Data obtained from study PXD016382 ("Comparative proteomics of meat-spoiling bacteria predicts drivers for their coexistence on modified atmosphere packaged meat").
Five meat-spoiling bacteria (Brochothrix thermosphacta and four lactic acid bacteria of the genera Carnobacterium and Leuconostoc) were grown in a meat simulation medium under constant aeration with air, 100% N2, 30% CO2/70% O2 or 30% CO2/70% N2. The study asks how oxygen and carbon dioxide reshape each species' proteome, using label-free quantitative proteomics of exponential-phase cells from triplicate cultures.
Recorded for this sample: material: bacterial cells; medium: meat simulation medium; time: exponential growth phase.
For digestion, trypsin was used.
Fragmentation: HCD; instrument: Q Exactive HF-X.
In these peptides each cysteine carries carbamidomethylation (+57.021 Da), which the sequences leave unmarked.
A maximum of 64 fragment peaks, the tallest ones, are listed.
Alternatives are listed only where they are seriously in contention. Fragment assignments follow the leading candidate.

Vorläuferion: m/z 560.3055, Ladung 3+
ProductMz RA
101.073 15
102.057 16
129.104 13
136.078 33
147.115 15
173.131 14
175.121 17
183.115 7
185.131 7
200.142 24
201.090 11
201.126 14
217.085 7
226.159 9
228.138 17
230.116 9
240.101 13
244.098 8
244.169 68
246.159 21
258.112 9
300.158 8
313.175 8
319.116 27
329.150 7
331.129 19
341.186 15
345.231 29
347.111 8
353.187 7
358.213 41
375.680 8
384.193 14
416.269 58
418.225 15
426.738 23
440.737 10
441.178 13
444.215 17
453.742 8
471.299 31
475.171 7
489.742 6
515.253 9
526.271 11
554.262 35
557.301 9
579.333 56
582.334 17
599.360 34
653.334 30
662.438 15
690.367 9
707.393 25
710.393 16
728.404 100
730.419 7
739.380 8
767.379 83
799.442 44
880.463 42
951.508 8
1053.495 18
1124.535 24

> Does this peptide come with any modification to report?
Negative.

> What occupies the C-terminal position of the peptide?
Lysine, symbol K.

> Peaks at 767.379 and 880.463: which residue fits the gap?
Delta = 113.084; match: leucine or isoleucine (L/I) (residue mass 113.084).

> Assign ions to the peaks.
y1 = 147.115; y2 = 244.169; y3 = 358.213; y4 = 471.299; y5 = 599.360; y6 = 728.404; y7 = 799.442; b4 = 441.178; b5 = 554.262; b6 = 653.334; b7 = 767.379; b7 2+ = 384.193; b8 = 880.463; b8 2+ = 440.737; b9 = 951.508; y1-H2O = 129.104; y2-H2O = 226.159; y3-NH3 = 341.186; y5-NH3 = 582.334; y6-H2O = 710.393; b7-NH3 2+ = 375.680; a5 = 526.271; a7 = 739.380; int. LA = 185.131; int. NL-CO = 200.142; int. AE = 201.090; int. TD = 217.085; int. NL = 228.138; int. EQ-CO = 230.116; int. EQ-H2O = 240.101; int. EQ = 258.112; int. AEQ = 329.150; Q immonium = 101.073; E immonium = 102.057

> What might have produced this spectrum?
{"STDHLVNLAEQINPK": "confident, 99%"}